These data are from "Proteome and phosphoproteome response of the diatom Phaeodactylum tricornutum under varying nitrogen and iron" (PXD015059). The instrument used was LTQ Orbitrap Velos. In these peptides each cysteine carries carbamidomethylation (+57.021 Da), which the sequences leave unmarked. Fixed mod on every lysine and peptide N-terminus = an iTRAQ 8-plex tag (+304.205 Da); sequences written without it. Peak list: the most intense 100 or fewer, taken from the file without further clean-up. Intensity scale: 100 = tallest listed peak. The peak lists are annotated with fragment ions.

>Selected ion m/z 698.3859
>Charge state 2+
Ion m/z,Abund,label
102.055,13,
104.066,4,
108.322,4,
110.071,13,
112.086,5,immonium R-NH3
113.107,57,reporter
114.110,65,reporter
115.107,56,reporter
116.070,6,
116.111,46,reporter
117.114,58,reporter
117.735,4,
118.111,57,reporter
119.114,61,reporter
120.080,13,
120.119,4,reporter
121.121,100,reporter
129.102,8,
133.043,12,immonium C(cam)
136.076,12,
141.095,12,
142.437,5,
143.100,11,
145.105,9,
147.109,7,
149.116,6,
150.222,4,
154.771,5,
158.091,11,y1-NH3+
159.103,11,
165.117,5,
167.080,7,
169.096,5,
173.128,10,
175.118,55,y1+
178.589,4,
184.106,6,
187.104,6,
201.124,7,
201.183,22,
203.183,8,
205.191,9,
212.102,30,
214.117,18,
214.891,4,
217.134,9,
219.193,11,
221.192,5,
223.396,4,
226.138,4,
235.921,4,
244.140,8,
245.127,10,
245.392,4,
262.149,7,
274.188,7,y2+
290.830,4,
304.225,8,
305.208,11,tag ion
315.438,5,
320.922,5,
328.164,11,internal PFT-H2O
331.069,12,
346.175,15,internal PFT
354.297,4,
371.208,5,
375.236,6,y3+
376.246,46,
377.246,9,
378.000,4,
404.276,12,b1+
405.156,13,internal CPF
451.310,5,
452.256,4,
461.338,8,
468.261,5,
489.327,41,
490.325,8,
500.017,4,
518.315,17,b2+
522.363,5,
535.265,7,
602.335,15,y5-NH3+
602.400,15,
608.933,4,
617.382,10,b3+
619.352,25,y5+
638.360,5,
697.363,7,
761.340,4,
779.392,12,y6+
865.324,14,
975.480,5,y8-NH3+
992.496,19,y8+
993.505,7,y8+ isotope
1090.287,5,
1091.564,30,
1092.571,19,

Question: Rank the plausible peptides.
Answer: VNVCPFTVR (firm, 99%)